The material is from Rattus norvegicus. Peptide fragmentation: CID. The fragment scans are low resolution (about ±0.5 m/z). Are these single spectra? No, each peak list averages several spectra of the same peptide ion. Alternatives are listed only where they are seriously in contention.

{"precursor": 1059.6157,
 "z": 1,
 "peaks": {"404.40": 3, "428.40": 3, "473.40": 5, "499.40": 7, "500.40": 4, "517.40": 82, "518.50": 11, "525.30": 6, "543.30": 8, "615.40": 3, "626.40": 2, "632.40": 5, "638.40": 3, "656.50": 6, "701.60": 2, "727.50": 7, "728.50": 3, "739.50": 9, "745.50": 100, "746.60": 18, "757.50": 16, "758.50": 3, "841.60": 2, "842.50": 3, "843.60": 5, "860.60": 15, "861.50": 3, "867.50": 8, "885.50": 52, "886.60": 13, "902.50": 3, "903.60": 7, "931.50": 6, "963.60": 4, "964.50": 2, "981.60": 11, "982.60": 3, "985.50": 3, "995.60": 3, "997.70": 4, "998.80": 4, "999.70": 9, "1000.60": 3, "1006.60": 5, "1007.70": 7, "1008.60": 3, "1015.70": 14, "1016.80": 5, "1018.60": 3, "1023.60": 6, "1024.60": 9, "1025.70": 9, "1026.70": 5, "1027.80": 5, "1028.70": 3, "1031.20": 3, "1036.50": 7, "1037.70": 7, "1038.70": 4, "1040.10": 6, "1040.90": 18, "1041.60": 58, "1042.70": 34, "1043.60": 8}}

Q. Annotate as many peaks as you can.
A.
y6 745.50
y4 517.40
precursor-H2O 1041.60
b8 885.50
y6 iso1 746.60
b7 757.50
y7 860.60
b8 iso1 886.60
y4 iso1 518.50
b7-H2O 739.50
b8-H2O 867.50
b7 iso1 758.50
y7 iso1 861.50

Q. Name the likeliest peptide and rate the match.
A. KADIDLTKR (very strong)

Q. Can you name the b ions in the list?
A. b7 and b8.

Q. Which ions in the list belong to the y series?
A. y4, y6 and y7.

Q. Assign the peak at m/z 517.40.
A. The peak at m/z 517.40 is the ion y4, which here means the last 4 residues (LTKR), charge 1+.

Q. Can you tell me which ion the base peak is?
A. m/z 745.50 is labelled y6, which refers to the last 6 residues (IDLTKR), charge 1+.